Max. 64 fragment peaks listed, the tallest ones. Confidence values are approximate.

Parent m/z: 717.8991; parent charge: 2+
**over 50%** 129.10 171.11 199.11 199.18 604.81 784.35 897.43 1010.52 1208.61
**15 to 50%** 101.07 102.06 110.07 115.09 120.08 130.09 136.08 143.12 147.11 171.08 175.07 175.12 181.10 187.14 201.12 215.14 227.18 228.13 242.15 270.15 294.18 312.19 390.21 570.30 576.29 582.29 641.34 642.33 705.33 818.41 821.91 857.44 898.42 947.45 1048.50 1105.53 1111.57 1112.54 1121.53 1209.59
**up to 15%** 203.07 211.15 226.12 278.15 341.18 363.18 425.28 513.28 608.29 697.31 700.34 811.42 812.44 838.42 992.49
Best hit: ILPTILSDGTGGYK (secure, 99%)
Formula: C65H107N15O21
Monoisotopic mass: 1433.7766 Da
Precursor error: +4.9 ppm
Share of listed intensity explained: 42%
Bonds covered: 8 of 13
Protein match: Cytosine-specific methyltransferase (nlaXM, B0MB42)
Position in protein: 204-217
Organism: Anaerostipes caccae
Observed mass: 1433.784 Da
Ion assignments:
- y1-18, 129.10
- y1-17, 130.09
- imm Y, 136.08
- y1, 147.11
- a2, 199.18
- b2, 227.18
- int. LPT-18, 294.18
- int. LPT, 312.19
- b4, 425.28
- y6, 582.29
- y12(2+), 604.81
- y7, 697.31
- y8, 784.35
- y9, 897.43
- y10-18, 992.49
- y10, 1010.52
- y11, 1111.57
- y12, 1208.61

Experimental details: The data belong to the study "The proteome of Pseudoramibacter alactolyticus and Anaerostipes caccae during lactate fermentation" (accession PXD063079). Organisms in this study: Anaerostipes caccae and Pseudoramibacter alactolyticus. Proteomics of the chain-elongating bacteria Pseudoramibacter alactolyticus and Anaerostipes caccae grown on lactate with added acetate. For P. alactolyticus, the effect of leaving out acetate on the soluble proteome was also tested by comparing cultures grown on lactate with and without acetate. The proteins were cleaved with trypsin. Instrument: Q Exactive, HCD.